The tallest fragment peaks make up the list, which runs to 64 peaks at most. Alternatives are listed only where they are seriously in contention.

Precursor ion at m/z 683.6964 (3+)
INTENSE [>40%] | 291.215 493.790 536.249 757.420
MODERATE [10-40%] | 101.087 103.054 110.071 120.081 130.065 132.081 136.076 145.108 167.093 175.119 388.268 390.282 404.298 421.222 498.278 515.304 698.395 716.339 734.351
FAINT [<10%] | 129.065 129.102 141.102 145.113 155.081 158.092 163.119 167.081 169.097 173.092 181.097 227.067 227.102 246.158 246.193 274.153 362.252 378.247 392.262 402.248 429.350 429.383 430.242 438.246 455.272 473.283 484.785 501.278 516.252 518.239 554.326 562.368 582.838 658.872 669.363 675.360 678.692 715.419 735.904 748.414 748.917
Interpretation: [iTRAQ4plex]-EFDPTITDASLSLPSRR - 0.99
Molecular formula: C86[13C]3H145N24[15N]O30 | Monoisotopic mass: 2048.0660 Da | Precursor error: +0.7 ppm | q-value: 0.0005 | Protein match: Caldesmon (CALD1, Q05682) | Position in protein: 120-136 | Protein's organism: Homo sapiens
Peak identities: 536.249 b3, 757.420 y14^2, 493.790 y9^2, 120.081 imm F, 145.108 tag ion, 175.119 y1, 515.304 y4, 498.278 y4-NH3, 716.339 b5-H2O, 421.222 b2, 698.395 y6-NH3, 734.351 b5, 484.785 y9-H2O^2, 518.239 b3-H2O, 274.153 b1, 748.917 y14-NH3^2, 158.092 y1-NH3, 246.158 a1, 748.414 y14-H2O^2, 715.419 y6

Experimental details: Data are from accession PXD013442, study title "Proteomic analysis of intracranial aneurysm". The sample was obtained from Homo sapiens. Sample conditions: material: brain vessel tissue; groups in itraq mix: control and three intracranial aneurysm subgroups (pooled). Cleavage enzyme: trypsin. Spectra were recorded on LTQ Orbitrap using HCD fragmentation.